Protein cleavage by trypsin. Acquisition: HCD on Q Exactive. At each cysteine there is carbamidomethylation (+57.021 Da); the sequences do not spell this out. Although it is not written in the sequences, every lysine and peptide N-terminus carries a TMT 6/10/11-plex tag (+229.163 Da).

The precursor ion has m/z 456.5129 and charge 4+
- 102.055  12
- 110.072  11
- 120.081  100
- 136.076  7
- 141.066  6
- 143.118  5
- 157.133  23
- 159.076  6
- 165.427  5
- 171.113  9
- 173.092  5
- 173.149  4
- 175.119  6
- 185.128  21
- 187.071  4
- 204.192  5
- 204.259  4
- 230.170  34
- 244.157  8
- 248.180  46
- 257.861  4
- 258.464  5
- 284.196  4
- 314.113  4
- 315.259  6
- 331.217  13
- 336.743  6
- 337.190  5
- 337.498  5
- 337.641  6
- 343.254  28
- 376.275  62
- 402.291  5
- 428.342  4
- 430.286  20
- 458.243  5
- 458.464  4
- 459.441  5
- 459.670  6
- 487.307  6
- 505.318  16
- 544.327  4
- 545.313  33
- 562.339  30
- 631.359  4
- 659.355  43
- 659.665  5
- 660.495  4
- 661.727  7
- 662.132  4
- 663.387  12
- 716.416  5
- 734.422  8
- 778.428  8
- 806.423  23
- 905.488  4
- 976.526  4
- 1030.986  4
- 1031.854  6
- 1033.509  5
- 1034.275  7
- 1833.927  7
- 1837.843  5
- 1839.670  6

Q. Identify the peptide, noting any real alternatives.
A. TVDNFVALATGEK - 99%

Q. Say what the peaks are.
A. 376.275 (y1), 505.318 (y2), 562.339 (y3), 663.387 (y4), 734.422 (y5), 331.217 (b1), 430.286 (b2), 545.313 (b3), 659.355 (b4), 806.423 (b5), 905.488 (b6), 976.526 (b7), 487.307 (y2-H2O), 244.157 (y2-H2O++), 544.327 (y3-H2O), 716.416 (y5-H2O), 402.291 (a2), 631.359 (a4), 778.428 (a5), 141.066 (int TG-H2O), 143.118 (int VA-CO), 157.133 (int AL-CO), 159.076 (int TG), 171.113 (int VA), 173.092 (int AT), 185.128 (int AL), 187.071 (int GE), 284.196 (int VAL), 102.055 (imm. E), 120.081 (imm. F), 230.170 (intact tag)

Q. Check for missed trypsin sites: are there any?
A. None were missed.

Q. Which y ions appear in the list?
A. y1, y2, y3, y4 and y5.

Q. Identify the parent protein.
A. Peptidyl-prolyl cis-trans isomerase B (Ppib, P24369), residues 72 to 84.